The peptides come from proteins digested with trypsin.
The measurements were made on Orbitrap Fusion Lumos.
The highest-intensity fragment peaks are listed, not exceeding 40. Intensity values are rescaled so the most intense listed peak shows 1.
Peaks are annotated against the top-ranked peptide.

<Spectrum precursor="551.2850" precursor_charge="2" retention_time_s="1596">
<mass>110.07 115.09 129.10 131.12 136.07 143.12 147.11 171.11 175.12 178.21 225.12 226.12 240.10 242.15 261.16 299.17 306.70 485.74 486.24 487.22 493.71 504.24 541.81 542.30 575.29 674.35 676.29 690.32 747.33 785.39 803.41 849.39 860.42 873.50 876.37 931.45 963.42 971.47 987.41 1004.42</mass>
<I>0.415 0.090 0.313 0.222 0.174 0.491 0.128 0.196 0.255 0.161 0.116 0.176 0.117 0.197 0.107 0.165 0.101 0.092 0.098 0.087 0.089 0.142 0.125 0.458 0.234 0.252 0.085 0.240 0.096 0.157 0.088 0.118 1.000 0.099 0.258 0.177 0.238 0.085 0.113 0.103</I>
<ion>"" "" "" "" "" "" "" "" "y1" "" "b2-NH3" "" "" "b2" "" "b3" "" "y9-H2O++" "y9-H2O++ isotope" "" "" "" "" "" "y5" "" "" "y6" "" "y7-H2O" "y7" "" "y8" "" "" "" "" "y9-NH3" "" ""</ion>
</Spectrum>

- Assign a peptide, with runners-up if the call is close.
  LQGLDGQNTR
Assignment confidence: 99%
Competing matches: none in contention

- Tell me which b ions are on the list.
  b2 and b3.

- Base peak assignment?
  m/z 860.42 is identified as y8, representing the last 8 residues (GLDGQNTR), charge 1+.